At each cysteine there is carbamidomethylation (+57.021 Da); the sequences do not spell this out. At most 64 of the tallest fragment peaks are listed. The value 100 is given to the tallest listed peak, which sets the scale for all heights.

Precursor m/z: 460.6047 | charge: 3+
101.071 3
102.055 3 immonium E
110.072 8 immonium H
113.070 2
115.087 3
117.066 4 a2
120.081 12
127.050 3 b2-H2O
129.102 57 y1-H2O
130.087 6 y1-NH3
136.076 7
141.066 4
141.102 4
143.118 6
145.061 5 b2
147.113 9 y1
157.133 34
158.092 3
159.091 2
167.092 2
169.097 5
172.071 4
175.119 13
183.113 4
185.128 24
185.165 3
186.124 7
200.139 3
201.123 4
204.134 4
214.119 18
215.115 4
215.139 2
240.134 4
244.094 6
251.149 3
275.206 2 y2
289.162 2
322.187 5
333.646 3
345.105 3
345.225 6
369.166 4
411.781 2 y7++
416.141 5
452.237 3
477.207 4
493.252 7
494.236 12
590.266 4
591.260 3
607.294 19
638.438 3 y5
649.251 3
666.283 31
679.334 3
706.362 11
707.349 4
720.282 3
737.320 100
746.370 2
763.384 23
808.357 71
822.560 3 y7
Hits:
* GSGNLEAIHIIKK (0.90)
Error: -0.7 ppm
Matched intensity: 17%
Cleavages seen: 5 of 12
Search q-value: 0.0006
Precursor neutral mass: 1378.792 Da

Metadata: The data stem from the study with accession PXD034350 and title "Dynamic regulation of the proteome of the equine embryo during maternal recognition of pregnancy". Species sampled: Equus caballus. Sample details: material: embryo (conceptus). Protease for the digest: trypsin. Instrument: Q Exactive HF; fragmentation: HCD.